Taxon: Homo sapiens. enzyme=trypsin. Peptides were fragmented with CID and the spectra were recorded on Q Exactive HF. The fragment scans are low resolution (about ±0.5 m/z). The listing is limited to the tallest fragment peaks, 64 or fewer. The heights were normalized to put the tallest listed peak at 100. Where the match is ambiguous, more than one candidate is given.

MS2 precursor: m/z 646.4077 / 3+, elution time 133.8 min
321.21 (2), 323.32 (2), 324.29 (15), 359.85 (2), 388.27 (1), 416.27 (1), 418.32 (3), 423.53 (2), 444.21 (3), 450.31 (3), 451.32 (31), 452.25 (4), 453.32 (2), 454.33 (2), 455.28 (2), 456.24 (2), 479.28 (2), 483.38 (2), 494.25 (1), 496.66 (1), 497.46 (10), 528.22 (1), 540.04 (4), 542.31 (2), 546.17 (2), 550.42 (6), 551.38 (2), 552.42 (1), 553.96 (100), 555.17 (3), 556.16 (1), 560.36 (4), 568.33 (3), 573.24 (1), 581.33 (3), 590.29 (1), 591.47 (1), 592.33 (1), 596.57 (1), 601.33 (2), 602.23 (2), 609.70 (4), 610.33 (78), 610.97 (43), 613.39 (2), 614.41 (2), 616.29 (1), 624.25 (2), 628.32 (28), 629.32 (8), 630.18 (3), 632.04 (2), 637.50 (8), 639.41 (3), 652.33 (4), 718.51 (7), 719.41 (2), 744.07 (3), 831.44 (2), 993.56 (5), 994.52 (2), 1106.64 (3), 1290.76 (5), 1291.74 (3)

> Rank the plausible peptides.
(+304.21)-LYAPPFILAPVK(+304.21), 99%

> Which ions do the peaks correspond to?
324.29	y3^2
359.85	y4^2
418.32	b1
451.32	y1
452.25	y1 isotope
497.46	b6^2
550.42	y2
551.38	y2 isotope
553.96	b7^2
581.33	b2
610.33	b8^2
652.33	b3
718.51	y4
719.41	y4 isotope
744.07	b11^2
831.44	y5
993.56	b6
994.52	b6 isotope
1106.64	b7
1290.76	b9
1291.74	b9 isotope

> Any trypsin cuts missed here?
No site was missed.